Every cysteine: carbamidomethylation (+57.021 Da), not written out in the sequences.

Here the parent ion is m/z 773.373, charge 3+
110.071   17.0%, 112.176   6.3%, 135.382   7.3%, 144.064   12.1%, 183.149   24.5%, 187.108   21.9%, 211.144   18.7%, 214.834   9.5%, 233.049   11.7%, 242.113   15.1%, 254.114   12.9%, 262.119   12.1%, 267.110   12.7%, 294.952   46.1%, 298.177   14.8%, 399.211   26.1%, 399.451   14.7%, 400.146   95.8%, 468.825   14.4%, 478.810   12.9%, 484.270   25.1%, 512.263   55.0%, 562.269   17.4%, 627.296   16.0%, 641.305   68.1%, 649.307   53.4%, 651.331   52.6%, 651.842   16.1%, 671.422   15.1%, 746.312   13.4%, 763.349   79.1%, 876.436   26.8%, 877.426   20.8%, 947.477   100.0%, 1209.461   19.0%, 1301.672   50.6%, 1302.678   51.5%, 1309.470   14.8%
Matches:
#1 SSPLSSNQSEPGSIALNSYHSR | 90%
Formula: C96H152N30O37
Monoisotopic mass: 2317.0935 Da
Species: Homo sapiens
Measured neutral mass: 2317.097 Da
Order not fixed by the main ion series: S1-E10, P11-I14, H20-R22
Annotated peaks:
m/z 110.071: immonium H
m/z 183.149: PL-28 internal
m/z 211.144: PL internal
m/z 242.113: PGS internal
m/z 254.114: b3-18
m/z 298.177: SPL internal
m/z 399.211: y3
m/z 562.269: y4
m/z 649.307: y5
m/z 651.331: y12^2
m/z 746.312: y6-17
m/z 763.349: y6
m/z 876.436: y7
m/z 947.477: y8
m/z 1301.672: y12
m/z 1302.678: y12 iso1

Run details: The analysed material came from Homo sapiens. Fragmentation method: HCD.